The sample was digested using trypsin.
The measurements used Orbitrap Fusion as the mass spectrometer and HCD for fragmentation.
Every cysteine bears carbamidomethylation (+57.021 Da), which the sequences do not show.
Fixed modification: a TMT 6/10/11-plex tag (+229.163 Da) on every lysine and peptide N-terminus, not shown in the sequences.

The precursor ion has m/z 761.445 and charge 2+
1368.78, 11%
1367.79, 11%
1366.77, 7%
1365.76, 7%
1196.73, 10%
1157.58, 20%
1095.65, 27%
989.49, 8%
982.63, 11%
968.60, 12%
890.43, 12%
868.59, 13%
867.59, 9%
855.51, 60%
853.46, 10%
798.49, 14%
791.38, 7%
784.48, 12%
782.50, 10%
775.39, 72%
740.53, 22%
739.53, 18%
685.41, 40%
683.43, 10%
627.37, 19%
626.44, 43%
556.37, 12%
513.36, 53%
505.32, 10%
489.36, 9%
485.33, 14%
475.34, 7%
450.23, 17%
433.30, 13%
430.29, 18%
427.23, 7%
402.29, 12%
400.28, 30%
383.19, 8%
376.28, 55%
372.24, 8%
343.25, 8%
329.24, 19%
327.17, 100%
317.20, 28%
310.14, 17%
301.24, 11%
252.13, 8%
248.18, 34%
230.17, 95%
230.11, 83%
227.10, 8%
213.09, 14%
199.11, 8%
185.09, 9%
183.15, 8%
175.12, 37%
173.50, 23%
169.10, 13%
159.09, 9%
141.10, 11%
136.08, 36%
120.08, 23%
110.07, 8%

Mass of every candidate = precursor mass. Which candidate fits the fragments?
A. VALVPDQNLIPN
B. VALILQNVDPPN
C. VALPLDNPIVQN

B = VALILQNVDPPN. Match counts for b and y ions: 4 for A, 8 for B and 3 for C.

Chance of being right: 0.99
Peak assignments:
213.09	y2-NH3
230.11	y2
230.17	whole tag
301.24	a1
310.14	y3-NH3
327.17	y3
329.24	b1
400.28	b2
513.36	b3
626.44	b4
739.53	b5
867.59	b6